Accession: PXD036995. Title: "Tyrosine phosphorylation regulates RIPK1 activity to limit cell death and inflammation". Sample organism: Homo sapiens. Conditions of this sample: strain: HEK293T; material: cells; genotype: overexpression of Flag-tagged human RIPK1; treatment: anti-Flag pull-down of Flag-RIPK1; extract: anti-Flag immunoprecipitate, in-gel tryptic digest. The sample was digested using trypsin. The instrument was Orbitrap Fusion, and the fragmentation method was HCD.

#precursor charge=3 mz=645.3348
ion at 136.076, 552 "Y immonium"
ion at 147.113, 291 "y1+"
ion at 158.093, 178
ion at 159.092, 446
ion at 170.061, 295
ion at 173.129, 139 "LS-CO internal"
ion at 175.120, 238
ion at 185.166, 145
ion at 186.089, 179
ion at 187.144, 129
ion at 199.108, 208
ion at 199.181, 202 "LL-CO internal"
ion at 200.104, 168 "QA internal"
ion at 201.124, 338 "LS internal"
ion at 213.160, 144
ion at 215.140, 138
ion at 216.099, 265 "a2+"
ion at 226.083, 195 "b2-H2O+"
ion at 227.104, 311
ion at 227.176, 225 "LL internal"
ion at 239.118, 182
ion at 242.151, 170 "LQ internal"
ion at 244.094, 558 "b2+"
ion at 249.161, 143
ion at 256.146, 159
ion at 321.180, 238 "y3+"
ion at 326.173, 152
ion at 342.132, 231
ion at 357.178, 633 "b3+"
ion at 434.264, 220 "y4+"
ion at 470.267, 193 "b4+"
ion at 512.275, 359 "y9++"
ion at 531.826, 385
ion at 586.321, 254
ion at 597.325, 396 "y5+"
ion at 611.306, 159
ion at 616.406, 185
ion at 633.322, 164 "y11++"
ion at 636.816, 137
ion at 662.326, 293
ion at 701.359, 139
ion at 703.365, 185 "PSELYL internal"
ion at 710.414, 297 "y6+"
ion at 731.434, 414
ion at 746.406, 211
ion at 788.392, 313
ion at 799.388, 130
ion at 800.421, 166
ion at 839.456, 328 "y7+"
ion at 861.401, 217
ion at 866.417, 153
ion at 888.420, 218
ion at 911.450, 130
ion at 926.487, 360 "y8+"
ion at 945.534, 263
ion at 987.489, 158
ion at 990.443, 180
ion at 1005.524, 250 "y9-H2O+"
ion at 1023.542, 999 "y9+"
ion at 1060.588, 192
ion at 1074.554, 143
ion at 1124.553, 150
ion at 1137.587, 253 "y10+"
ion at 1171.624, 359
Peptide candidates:
#1 NELLQAQNPSELYLSSK, probability 99%
PTMs: none
Calculated mass: 1932.9793 Da
Intensity explained: 49%
Protein match: BAG family molecular chaperone regulator 5 (BAG5, Q9UL15)
Position in protein: 291-307